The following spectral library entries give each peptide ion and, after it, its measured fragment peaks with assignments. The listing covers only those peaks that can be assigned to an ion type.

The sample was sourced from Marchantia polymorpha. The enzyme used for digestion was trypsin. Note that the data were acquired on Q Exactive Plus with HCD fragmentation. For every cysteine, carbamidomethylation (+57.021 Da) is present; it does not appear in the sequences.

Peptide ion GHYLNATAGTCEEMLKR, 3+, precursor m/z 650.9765
110.071   14 = imm. H
133.042   11 = imm. C(cam)
136.075   18 = imm. Y
158.093   6 = y1-NH3
167.092   26 = a2
175.119   28 = y1
186.087   6 = internal NA
195.087   100 = b2
249.159   8 = internal YL-CO
277.153   6 = internal YL
287.137   5 = internal NAT
303.213   9 = y2
358.150   38 = b3
370.177   10 = b7-H2O++
391.197   7 = internal YLN
416.297   10 = y3
471.235   10 = b4
483.230   17 = y7++
533.754   6 = y8++
547.338   15 = y4
553.260   5 = y9-H2O++
562.265   11 = y9++
585.280   10 = b5
597.783   12 = y10++
648.307   6 = y11++
656.313   13 = b6
676.380   18 = y5
683.824   5 = y12++
684.319   5 = y12++ isotope
739.354   9 = b7-H2O
740.342   6 = b7-NH3
740.844   14 = y13++
757.360   8 = b7
797.385   7 = y14++
797.888   8 = y14++ isotope
805.421   25 = y6
810.384   5 = b8-H2O
828.399   7 = b8
878.918   14 = y15++
885.414   7 = b9
965.453   28 = y7
1066.493   9 = y8
1105.504   7 = y9-H2O
1123.517   30 = y9
1194.565   23 = y10
1295.598   11 = y11
How sure: very high, 99%